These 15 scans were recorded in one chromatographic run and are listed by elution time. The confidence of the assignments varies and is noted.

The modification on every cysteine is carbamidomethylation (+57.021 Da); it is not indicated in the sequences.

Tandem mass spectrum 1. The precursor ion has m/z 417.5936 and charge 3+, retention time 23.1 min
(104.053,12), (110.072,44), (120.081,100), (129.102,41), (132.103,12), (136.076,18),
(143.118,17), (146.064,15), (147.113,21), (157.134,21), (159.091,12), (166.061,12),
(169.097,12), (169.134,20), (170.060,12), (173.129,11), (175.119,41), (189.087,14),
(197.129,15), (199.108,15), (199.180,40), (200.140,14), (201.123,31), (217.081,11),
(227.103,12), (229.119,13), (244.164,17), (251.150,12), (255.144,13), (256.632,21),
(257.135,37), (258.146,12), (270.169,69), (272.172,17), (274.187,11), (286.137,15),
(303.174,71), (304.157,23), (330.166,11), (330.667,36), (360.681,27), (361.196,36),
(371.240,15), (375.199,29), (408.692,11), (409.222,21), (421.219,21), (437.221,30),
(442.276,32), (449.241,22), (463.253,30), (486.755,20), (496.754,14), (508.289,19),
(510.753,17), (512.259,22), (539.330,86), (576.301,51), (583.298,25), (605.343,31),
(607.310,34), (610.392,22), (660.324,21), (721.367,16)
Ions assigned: y5 at 539.330 | y5²⁺ at 270.169 | y1 at 175.119 | y4 at 442.276 | b6 at 610.392 | a2 at 157.134 | y2 at 272.172 | b4-NH3²⁺ at 197.129 | y3 at 371.240 | y2-NH3 at 255.144
Putative peptide: ALKPTVTPAVPR at M+1
Confidence: 99%

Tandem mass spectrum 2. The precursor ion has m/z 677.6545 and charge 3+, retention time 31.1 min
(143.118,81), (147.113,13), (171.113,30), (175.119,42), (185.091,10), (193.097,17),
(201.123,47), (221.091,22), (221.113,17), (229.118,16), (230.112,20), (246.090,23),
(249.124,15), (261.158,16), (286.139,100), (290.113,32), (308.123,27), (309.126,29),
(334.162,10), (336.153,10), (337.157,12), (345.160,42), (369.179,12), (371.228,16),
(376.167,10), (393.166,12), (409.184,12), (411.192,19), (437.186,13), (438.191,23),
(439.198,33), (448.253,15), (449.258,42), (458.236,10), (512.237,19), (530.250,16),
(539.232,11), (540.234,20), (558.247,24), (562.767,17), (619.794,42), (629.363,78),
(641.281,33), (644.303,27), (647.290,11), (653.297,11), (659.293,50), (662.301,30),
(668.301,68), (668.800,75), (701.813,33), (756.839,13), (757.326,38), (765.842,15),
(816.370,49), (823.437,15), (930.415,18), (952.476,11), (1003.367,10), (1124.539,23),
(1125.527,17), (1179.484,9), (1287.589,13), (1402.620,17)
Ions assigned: b3 at 286.139 | a2 at 143.118 | y6 at 629.363 | y15²⁺ at 816.370 | y14-NH3²⁺ at 757.326 | y13²⁺ at 701.813 | b2 at 171.113 | y12²⁺ at 644.303 | y11 at 1124.539 | y17²⁺ at 930.415 | y11²⁺ at 562.767 | y13 at 1402.620 | y8 at 823.437 | y14²⁺ at 765.842 | y14-H2O²⁺ at 756.839 | y1 at 147.113 | y12 at 1287.589 | y9 at 952.476
Putative peptide: GIDITQDYGDEGHPASNIK at M+1
Confidence: 99%

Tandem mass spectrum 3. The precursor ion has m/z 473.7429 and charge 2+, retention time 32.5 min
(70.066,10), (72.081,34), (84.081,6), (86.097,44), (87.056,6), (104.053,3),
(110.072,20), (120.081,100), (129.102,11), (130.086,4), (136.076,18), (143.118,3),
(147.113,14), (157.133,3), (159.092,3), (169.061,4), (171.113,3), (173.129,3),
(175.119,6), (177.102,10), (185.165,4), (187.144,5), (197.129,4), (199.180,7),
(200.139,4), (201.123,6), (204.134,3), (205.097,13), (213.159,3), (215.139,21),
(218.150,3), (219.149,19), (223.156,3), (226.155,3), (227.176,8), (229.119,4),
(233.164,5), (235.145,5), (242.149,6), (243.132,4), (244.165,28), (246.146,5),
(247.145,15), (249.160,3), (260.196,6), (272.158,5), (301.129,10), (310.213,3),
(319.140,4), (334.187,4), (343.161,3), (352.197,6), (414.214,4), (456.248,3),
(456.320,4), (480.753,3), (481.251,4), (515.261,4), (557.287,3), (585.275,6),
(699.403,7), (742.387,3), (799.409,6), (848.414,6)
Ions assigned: F immonium at 120.081 | L/I immonium at 86.097 | V immonium at 72.081 | y2 at 215.139 | H immonium at 110.072 | Y immonium at 136.076 | b2 at 205.097 | a2 at 177.102 | b3-H2O at 301.129 | P immonium at 70.066 | N immonium at 87.056 | y7 at 799.409 | y3 at 352.197 | b3 at 319.140 | b4-H2O at 414.214 | y2-H2O at 197.129 | y3-H2O at 334.187 | y4 at 515.261 | y6 at 742.387
Putative peptide: FGNLYHPV
Confidence: 99%

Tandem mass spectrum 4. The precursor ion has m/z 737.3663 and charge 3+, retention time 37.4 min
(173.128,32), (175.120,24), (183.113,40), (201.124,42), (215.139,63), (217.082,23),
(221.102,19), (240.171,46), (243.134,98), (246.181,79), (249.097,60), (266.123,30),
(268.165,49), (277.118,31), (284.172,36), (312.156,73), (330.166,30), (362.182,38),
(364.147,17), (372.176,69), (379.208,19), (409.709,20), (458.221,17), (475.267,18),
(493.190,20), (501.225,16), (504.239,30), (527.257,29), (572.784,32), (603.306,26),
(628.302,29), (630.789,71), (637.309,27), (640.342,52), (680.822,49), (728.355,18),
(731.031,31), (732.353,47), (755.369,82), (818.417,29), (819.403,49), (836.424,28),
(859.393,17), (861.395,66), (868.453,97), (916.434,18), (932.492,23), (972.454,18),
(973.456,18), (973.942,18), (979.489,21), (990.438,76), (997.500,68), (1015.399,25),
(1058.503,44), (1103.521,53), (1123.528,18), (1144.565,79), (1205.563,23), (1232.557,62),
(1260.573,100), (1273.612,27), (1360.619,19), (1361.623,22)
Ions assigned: y10 at 1260.573 | y2 at 246.181 | y10²⁺ at 630.789 | b2-NH3 at 249.097 | b7-NH3 at 819.403 | b3-NH3 at 362.182 | prec-H2O³⁺ at 731.031 | b2 at 266.123 | b7-H2O at 818.417 | b7 at 836.424 | b11-NH3²⁺ at 637.309 | b11-NH3 at 1273.612 | b8-NH3 at 932.492 | b7-H2O²⁺ at 409.709 | b3 at 379.208 | b16-H2O²⁺ at 973.456 | b16-NH3²⁺ at 973.942 | b15-NH3²⁺ at 916.434 | y14²⁺ at 859.393 | internal LSQE at 458.221
Putative peptide: QHLLSQELPEDWDKEDVK at M+1
Confidence: 85%

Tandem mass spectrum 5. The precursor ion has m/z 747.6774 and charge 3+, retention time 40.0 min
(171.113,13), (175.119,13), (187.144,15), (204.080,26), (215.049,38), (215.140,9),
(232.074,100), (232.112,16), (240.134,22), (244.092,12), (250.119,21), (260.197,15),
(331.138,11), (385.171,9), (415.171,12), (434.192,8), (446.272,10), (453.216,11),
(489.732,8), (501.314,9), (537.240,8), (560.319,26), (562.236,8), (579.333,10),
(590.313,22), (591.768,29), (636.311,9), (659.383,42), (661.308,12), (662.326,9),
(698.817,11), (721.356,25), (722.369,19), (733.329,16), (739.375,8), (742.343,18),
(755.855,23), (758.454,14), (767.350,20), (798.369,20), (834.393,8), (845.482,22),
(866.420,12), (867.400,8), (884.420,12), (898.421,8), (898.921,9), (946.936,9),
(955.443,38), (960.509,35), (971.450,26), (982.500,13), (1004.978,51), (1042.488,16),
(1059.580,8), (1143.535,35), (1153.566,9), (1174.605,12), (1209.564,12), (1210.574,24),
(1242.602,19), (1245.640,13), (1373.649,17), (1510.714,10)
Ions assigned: b2 at 232.074 | y18²⁺ at 1004.978 | y17²⁺ at 955.443 | y10 at 1143.535 | a2 at 204.080 | y8 at 971.450 | y6 at 721.356 | y13²⁺ at 755.855 | y5 at 590.313 | y11 at 1242.602 | y12 at 1373.649 | y9 at 1042.488 | y2 at 260.197 | internal NE at 244.092 | y7 at 884.420 | y13 at 1510.714 | y16²⁺ isotope at 898.921 | y17-NH3²⁺ at 946.936 | b8²⁺ at 434.192 | y7-NH3 at 867.400 | y16²⁺ at 898.421
Putative peptide: ACVNEGVHMVTASYMSNEIK at M+1
Confidence: 99%

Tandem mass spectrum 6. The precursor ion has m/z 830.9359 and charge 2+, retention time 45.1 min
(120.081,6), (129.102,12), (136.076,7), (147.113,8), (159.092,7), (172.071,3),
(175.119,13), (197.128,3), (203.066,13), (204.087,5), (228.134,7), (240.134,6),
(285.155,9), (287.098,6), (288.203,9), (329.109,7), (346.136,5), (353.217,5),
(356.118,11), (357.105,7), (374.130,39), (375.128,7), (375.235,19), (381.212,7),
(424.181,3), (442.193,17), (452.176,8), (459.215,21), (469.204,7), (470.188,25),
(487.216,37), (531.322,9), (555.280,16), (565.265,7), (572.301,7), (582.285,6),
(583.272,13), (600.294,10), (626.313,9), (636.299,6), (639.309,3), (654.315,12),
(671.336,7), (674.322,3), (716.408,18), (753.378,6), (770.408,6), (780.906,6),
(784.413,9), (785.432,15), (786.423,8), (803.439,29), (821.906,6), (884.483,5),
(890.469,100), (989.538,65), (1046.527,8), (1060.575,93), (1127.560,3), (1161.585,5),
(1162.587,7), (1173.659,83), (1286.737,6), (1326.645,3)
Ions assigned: y9 at 890.469 | y11 at 1060.575 | y12 at 1173.659 | y10 at 989.538 | b4 at 374.130 | b5 at 487.216 | y8 at 803.439 | b5-NH3 at 470.188 | y3 at 375.235 | y7 at 716.408 | y8-H2O at 785.432 | b6-NH3 at 583.272 | y1 at 175.119 | b2 at 203.066 | b7-NH3 at 654.315 | b4-H2O at 356.118 | b6 at 600.294 | y5 at 531.322 | y2 at 288.203 | internal GNI at 285.155 | b5-H2O at 469.204 | b7 at 671.336 | internal NI at 228.134 | a6 at 572.301 | b4-NH3 at 357.105 | b8-NH3 at 753.378 | b6-H2O at 582.285 | y13 at 1286.737 | internal DGN at 287.098 | b8 at 770.408 | a4 at 346.136 | internal GN at 172.071
Putative peptide: SDGNILAVSSGQGVSIR at M+1
Confidence: 99%

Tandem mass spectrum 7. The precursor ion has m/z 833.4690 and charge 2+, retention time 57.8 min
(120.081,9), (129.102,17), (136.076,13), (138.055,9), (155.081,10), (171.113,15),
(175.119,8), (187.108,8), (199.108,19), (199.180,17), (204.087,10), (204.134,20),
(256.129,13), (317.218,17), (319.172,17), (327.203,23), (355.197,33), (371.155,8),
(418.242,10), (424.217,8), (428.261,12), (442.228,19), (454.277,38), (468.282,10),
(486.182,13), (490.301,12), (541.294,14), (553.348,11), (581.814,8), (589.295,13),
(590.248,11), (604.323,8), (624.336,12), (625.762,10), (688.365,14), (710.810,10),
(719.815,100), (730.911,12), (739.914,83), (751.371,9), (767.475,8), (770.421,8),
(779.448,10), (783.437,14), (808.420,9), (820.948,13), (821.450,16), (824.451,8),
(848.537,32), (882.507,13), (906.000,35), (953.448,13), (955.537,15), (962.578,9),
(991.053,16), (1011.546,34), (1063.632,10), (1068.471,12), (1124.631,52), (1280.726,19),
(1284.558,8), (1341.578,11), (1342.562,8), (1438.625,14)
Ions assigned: y12²⁺ at 739.914 | y1-H2O at 129.102 | y6 at 783.437 | y7 at 882.507 | Y immonium at 136.076 | y12-H2O²⁺ at 730.911 | b9-H2O at 962.578 | F immonium at 120.081
Putative peptide: KGPLEEKVVQYFVK at M+2
Confidence: 45%

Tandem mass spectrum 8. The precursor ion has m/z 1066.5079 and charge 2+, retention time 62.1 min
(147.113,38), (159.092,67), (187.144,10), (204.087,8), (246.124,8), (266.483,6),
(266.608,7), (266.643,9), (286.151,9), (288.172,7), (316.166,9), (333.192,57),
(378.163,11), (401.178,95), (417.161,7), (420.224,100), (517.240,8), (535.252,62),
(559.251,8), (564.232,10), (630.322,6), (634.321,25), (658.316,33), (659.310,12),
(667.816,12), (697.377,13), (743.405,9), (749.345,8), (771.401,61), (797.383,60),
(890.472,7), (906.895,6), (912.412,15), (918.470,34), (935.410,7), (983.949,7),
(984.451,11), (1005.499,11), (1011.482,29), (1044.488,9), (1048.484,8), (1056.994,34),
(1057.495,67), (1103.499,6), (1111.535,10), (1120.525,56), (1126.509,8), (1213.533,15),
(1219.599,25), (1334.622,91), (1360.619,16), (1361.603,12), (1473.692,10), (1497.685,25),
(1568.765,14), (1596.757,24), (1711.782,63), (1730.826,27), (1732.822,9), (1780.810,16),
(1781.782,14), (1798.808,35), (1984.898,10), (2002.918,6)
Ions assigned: y3 at 420.224 | b3 at 401.178 | b12 at 1334.622 | prec-NH3²⁺ at 1057.495 | W immonium at 159.092 | b15 at 1711.782 | y4 at 535.252 | b7 at 771.401 | y6 at 797.383 | y2 at 333.192 | b10 at 1120.525 | y1 at 147.113 | b16 at 1798.808 | prec-H2O²⁺ at 1056.994 | b8 at 918.470 | b6 at 658.316 | y8 at 1011.482 | y15 at 1730.826 | b11 at 1219.599 | y5 at 634.321 | b13 at 1497.685 | b14 at 1596.757 | b16-H2O at 1780.810 | y11 at 1360.619 | y10 at 1213.533 | y7 at 912.412 | a14 at 1568.765 | b16-NH3 at 1781.782 | b12²⁺ at 667.816 | b9 at 1005.499 | b17-H2O²⁺ isotope at 984.451 | internal VDY at 378.163 | y12 at 1473.692 | b17 at 1984.898 | y2-NH3 at 316.166 | a7 at 743.405 | b2 at 286.151 | y9 at 1126.509 | b5 at 559.251 | b13²⁺ at 749.345 | y4-H2O at 517.240 | a8 at 890.472 | internal SDVD at 417.161 | b17-H2O²⁺ at 983.949 | b10-NH3 at 1103.499 | a6 at 630.322
Putative peptide: REDGTVIFSDVDYVDSWK at M+1
Confidence: 99%

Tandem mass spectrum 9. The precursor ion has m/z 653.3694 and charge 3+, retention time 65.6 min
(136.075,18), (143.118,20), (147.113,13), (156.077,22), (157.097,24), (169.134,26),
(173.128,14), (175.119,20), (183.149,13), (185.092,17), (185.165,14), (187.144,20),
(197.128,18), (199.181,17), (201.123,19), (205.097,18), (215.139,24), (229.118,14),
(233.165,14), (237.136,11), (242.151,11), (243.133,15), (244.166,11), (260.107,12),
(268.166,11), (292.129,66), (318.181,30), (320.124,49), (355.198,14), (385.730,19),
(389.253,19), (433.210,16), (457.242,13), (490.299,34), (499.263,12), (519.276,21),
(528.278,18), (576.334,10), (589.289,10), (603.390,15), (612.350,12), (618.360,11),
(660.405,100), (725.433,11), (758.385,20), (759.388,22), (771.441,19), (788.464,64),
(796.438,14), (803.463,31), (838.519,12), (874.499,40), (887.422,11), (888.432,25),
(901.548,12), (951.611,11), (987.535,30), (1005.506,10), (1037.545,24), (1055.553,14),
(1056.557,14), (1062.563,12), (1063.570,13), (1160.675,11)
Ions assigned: y6 at 660.405 | y7 at 788.464 | y4 at 490.299 | a2 at 157.097 | b10-H2O at 1037.545 | b10-H2O²⁺ at 519.276 | y1 at 175.119 | y3 at 389.253 | y7-H2O²⁺ at 385.730 | y7-NH3 at 771.441 | b10²⁺ at 528.278 | b2 at 185.092 | b10 isotope at 1056.557 | b7 at 796.438 | b10 at 1055.553 | y8 at 901.548 | y11 at 1160.675
Putative peptide: SPIFTHLSATLQGLTTIR at M+2
Confidence: 98%

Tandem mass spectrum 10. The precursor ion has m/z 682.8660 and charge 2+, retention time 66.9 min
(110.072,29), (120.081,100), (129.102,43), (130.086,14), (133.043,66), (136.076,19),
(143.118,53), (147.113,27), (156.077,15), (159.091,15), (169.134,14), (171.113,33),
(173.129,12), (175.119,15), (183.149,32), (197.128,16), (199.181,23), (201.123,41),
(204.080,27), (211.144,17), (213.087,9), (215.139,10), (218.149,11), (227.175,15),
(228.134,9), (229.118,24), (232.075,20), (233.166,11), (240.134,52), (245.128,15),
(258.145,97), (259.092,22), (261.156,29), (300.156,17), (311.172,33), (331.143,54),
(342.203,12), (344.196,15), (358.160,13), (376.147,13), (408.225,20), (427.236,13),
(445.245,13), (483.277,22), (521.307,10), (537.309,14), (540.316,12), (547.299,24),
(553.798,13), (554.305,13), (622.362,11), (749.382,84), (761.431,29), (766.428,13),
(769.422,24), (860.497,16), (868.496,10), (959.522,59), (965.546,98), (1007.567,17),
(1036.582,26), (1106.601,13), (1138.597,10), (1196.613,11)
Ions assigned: F immonium at 120.081 | b3 at 258.145 | y6 at 749.382 | y8 at 959.522 | b3-H2O at 240.134 | y1-H2O at 129.102 | y2 at 261.156 | y1 at 147.113 | Y immonium at 136.076 | y1-NH3 at 130.086 | y4 at 537.309 | y9 at 1106.601 | y9²⁺ at 553.798
Putative peptide: SGIFPIPDYLNK at M+1
Confidence: 99%

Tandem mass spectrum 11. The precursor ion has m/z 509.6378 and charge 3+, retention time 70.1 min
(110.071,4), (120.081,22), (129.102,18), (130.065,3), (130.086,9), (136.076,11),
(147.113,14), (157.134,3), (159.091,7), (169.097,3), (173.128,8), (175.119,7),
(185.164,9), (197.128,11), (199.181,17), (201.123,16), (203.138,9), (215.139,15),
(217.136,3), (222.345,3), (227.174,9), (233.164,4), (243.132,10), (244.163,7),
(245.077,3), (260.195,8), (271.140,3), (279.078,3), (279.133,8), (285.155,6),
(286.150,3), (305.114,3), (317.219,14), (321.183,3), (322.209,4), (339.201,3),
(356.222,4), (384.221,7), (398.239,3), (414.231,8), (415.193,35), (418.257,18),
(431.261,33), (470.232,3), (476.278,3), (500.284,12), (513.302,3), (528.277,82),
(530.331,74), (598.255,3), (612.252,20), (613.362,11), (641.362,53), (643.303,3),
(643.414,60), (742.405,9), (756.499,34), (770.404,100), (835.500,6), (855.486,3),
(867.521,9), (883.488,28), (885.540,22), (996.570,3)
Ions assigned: b6 at 770.404 | b4 at 528.277 | y5 at 530.331 | y6 at 643.414 | b5 at 641.362 | b3 at 415.193 | y7 at 756.499 | y4 at 431.261 | b7 at 883.488 | y8 at 885.540 | y1-H2O at 129.102 | internal IL-CO at 199.181 | internal EI-CO at 215.139 | y3 at 317.219 | y1 at 147.113 | a4 at 500.284 | a5 at 613.362 | internal EI at 243.132 | y8-H2O at 867.521 | internal IL at 227.174 | a6 at 742.405 | y1-NH3 at 130.086 | y2 at 260.195 | y4-NH3 at 414.231 | internal LVNG at 384.221 | internal NGL at 285.155 | y6²⁺ at 322.209 | internal VNG at 271.140 | b8 at 996.570 | b5²⁺ at 321.183 | y5-NH3 at 513.302 | b2 at 286.150
Putative peptide: REEILELLVNGLK at M+1
Confidence: 99%

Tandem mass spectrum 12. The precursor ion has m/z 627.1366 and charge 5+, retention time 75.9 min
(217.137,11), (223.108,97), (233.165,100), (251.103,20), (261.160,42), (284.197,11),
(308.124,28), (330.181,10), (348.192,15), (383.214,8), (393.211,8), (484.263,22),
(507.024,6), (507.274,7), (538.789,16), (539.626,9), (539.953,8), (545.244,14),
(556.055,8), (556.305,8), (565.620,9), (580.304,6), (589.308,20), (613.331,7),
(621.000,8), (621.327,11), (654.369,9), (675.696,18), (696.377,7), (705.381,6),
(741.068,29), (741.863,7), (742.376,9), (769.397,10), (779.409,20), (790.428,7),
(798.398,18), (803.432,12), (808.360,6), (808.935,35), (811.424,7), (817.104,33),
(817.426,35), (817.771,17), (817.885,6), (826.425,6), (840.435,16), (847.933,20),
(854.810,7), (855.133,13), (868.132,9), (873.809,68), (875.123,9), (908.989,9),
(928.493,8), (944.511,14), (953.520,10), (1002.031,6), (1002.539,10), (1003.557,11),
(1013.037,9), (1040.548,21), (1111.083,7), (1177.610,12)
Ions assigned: a2 at 233.165 | internal SY-CO at 223.108 | y25³⁺ at 873.809 | b2 at 261.160 | y15²⁺ at 808.935 | y23³⁺ at 817.104 | y21³⁺ at 741.068 | internal SYG at 308.124 | y4 at 484.263 | y10 at 1040.548 | y22³⁺ at 779.409 | internal SY at 251.103 | y11²⁺ at 589.308 | y19³⁺ at 675.696 | y8 at 840.435 | b3 at 348.192 | y18²⁺ at 944.511 | y11 at 1177.610 | internal GLL at 284.197 | b3-H2O at 330.181 | y9 at 953.520 | y7 at 769.397 | y15³⁺ at 539.626 | y17²⁺ at 908.989 | y19²⁺ at 1013.037 | y6 at 654.369 | y11³⁺ at 393.211 | y3 at 383.214 | y21²⁺ at 1111.083 | y24³⁺ at 854.810 | y14³⁺ at 507.274 | y13²⁺ at 696.377 | y11-H2O²⁺ at 580.304
Putative peptide: FLSYGLLDPVHASIPQTIHSIADAVTHAR at M+2
Confidence: 99%

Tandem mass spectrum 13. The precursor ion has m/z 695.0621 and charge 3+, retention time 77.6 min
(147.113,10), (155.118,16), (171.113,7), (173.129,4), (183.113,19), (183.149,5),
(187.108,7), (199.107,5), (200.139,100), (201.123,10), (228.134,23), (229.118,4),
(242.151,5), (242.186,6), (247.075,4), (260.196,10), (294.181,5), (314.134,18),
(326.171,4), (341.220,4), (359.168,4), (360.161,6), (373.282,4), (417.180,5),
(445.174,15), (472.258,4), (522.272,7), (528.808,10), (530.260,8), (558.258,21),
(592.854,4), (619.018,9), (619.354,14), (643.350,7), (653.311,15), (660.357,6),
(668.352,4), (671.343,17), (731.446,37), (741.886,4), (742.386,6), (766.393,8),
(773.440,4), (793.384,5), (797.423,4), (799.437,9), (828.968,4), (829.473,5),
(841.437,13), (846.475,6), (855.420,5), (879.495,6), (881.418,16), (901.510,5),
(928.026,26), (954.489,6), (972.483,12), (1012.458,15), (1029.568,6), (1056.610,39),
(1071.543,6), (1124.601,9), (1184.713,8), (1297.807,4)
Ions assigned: a2 at 200.139 | y9 at 1056.610 | y6 at 731.446 | y16²⁺ at 928.026 | b2 at 228.134 | internal PTDML at 558.258 | internal PTD at 314.134 | internal PTDMLL at 671.343 | internal PTDM at 445.174 | y16³⁺ isotope at 619.354 | y1 at 147.113 | internal ID-CO at 201.123 | y2 at 260.196 | y9²⁺ at 528.808 | y16³⁺ at 619.018 | y10 at 1184.713 | internal PT-CO at 171.113 | internal DML at 360.161 | y7 at 846.475 | y15²⁺ at 879.495 | y2-H2O at 242.186 | y14²⁺ isotope at 829.473 | internal PT at 199.107 | internal PNFL at 472.258 | y14²⁺ at 828.968 | y10²⁺ at 592.854 | y3 at 373.282 | internal PID at 326.171 | internal ID at 229.118 | internal DM at 247.075
Putative peptide: NLPTDMLLKPIDPNFLIK at M+1
Confidence: 99%

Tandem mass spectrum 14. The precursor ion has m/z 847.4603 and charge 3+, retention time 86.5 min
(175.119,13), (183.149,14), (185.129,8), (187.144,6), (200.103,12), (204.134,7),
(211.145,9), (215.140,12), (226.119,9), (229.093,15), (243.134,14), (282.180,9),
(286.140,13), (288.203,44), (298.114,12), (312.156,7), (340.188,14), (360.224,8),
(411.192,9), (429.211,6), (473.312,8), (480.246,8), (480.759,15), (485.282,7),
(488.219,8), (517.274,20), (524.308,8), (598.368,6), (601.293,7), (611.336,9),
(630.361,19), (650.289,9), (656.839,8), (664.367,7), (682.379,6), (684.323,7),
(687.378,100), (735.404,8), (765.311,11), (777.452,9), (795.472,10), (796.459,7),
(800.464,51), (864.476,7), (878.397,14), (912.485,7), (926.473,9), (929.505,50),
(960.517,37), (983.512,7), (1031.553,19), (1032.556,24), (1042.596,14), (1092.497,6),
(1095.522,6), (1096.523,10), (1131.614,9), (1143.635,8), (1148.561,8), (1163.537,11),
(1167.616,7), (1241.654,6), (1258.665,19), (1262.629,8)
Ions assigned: y6 at 687.378 | y7 at 800.464 | y8 at 929.505 | y2 at 288.203 | y4 at 517.274 | y11 at 1258.665 | y5 at 630.361 | internal PIE at 340.188 | internal PI-CO at 183.149 | y9 at 1042.596 | internal IE at 243.134 | y1 at 175.119 | internal IDG at 286.140 | internal TI at 215.140 | b8 at 795.472 | internal PIEGTI at 611.336 | b8-H2O at 777.452 | internal PI at 211.145 | b3 at 282.180 | y10 at 1143.635 | b2 at 185.129 | b5 at 524.308 | b7-H2O at 664.367 | b12 at 1167.616 | b9-H2O at 864.476 | y8-NH3 at 912.485 | y11-NH3 at 1241.654 | b7 at 682.379 | internal TI-CO at 187.144
Putative peptide: LAPIEGTISIDGIDTLEIGLNDLR at M+2
Confidence: 99%

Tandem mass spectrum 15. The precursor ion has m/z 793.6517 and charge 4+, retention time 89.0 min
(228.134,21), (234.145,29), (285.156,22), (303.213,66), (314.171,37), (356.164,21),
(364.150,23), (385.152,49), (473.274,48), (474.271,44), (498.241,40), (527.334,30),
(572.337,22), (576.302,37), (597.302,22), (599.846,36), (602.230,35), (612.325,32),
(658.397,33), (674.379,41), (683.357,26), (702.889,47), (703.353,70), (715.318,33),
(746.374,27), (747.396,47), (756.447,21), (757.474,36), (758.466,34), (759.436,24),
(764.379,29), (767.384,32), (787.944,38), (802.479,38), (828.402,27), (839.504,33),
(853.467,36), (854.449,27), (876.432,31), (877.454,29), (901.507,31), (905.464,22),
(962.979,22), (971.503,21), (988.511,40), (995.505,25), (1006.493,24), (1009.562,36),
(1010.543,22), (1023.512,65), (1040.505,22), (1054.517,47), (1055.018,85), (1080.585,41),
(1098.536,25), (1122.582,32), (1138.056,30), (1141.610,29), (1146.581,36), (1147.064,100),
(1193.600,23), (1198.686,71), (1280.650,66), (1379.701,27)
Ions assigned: y19²⁺ isotope at 1055.018 | y19³⁺ at 703.353 | y11 at 1280.650 | y2 at 303.213 | y8 at 1023.512 | y19²⁺ at 1054.517 | y6 at 747.396 | b5 at 576.302 | b3 at 314.171 | y21²⁺ at 1146.581 | y9 at 1122.582 | y7 at 876.432 | y21-NH3²⁺ at 1138.056 | b7 at 764.379 | b8 at 877.454 | b7-H2O at 746.374 | y12 at 1379.701 | y27³⁺ at 995.505 | y8-NH3 at 1006.493 | y10 at 1193.600 | internal AEY at 364.150 | y16²⁺ at 905.464 | y10²⁺ at 597.302
Putative peptide: LAEYVSTLPSPSNMDALVSAVFESLEDKR at M+3
Confidence: 55%
Alternatives: LAEYVSTLPSPSN[+0.9840]MDALVSAVFESLEDKR at M+2 (45%)
Either deamidation, or the instrument picked a heavier isotope.

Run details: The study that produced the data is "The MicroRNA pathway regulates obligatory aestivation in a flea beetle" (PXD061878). Sample source (organism): Psylliodes chrysocephalus. The sample: material: whole body, adult females (pool of 4). Peptides were produced with trypsin as the protease. Fragmentation: HCD; instrument: Q Exactive.